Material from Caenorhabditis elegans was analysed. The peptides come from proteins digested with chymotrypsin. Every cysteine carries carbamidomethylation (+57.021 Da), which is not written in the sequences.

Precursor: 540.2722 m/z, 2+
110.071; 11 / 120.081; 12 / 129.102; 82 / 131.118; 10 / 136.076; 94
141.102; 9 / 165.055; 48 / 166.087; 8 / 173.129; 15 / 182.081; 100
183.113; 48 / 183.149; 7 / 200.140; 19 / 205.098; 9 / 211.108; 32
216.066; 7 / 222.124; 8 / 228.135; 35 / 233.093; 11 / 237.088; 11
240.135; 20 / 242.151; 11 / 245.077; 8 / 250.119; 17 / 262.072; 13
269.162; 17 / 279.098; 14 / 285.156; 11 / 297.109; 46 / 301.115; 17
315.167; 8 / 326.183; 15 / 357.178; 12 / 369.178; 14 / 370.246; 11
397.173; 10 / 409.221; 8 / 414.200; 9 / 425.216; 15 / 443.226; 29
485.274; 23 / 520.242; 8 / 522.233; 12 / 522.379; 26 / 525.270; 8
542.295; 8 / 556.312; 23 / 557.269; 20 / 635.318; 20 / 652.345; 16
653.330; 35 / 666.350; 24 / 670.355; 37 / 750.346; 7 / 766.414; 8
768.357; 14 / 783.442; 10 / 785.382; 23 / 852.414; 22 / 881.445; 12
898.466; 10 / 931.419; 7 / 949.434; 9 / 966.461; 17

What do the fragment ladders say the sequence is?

Neutral precursor mass: 1078.530 Da, from m/z 540.2722 at charge 2+.

y ladder from the C-terminus, baseline water + proton = 19.018:
y1 182.081: +163.063 = Y
y2 297.109: +115.028 = D
y(n) 666.350: +369.241 = an unread stretch
y(n) 852.414: +186.064 = a gap that fits W, or A + D, or E + G (order open)
y(n) 966.461: +114.047 = N
What remains between the final y ion and the whole peptide (MH+)? 113.08 = L/I

b-ion ladder, read starting at the N-terminus, from a single proton (1.007):
b2 228.135: +227.128 = a gap that fits A + R, or L/I + N, or Q + V (order open)
b3 285.156: +57.021 = G
b4 414.200: +129.044 = E
b5 542.295: +128.095 = K
b6 670.355: +128.060 = Q
b7 783.442: +113.087 = L/I
b8 898.466: +115.024 = D
Gap between the last b ion and the whole peptide (MH+, less water): 163.06 = Y

Match: LNGEKQLDY, calculated mass 1078.529 Da. These steps cannot tell L from I.

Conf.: 99%
Fragment assignments:
mz,ion
182.081,y1
297.109,y2
666.350,y5
852.414,y7
966.461,y8
228.135,b2
285.156,b3
414.200,b4
542.295,b5
670.355,b6
783.442,b7
898.466,b8
279.098,y2-H2O
520.242,y4-H2O
949.434,y8-NH3
211.108,b2-NH3
397.173,b4-NH3
525.270,b5-NH3
652.345,b6-H2O
653.330,b6-NH3
766.414,b7-NH3
881.445,b8-NH3
200.140,a2
242.151,QL internal
301.115,NGE internal
315.167,GEK internal
357.178,QLD internal
370.246,KQL internal
443.226,GEKQ internal
485.274,KQLD internal
136.076,Y immonium